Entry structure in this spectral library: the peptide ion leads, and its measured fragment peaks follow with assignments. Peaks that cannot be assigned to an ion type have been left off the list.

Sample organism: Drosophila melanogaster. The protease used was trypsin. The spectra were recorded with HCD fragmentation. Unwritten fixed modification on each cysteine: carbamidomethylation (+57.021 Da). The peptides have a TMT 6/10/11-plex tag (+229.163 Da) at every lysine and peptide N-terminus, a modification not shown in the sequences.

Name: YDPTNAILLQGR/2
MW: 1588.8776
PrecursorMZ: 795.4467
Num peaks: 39
101.072 54 imm(Q)
112.087 62 imm(R-NH3)
158.093 195 y1-NH3+
171.113 51 int. PT-CO
175.119 241 y1+
181.097 62 int. PT-H2O
186.088 87 int. NA
199.108 59 int. PT
199.181 73 int. IL-CO
215.114 49 y2-NH3+
216.098 45 int. TN
227.175 65 int. IL
230.170 999 tag ion
232.140 112 y2+
242.150 63 int. LQ
269.125 55 int. TNA-H2O
287.135 100 int. TNA
295.140 133 int. PTN-H2O
298.213 53 int. AIL
299.172 101 int. NAI
313.151 189 int. PTN
343.172 82 y3-NH3+
360.199 74 y3+
365.239 226 a1+
384.188 470 int. PTNA
393.233 210 b1+
473.283 103 y4+
497.272 165 int. PTNAI
508.261 804 b2+
586.368 76 y5+
610.355 71 int. PTNAIL
688.351 62 b4-H2O+
706.362 77 b4+
770.489 41 y7+
820.405 245 b5+
863.446 84 a6+
891.442 291 b6+
1004.528 88 b7+
1082.633 590 y10+
ID confidence: confident